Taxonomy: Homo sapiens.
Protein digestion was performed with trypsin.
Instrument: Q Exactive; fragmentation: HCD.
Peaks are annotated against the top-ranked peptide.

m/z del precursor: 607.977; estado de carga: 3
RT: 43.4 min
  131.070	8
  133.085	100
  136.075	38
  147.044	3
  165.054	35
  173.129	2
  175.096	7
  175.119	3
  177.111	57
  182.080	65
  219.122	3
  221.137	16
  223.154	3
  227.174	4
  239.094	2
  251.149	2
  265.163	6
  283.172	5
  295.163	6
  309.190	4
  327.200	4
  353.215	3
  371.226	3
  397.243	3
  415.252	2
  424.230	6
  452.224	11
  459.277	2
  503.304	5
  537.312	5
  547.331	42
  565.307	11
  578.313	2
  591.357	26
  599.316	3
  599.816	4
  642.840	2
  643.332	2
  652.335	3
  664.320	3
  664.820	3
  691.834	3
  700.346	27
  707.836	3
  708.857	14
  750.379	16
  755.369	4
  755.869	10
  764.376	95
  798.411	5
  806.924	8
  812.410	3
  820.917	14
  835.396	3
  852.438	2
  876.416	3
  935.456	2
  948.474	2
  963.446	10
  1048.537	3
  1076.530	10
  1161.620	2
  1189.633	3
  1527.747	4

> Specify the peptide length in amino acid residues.
Length: 15 residues.

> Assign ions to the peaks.
b13^2	764.38
y1	182.08
immonium Y	136.08
b12^2	700.35
b14^2	820.92
b4	452.22
b5	565.31
b13-NH3^2	755.87
a4	424.23
y2	295.16
a5	537.31
b13-H2O^2	755.37
b13	1527.75
b12-NH3^2	691.83
b14-NH3^2	812.41
b6	652.34
b10^2	578.31
a2	173.13
b11^2	642.84

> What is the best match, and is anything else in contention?
LSNHISSLFREDQIY [very strong]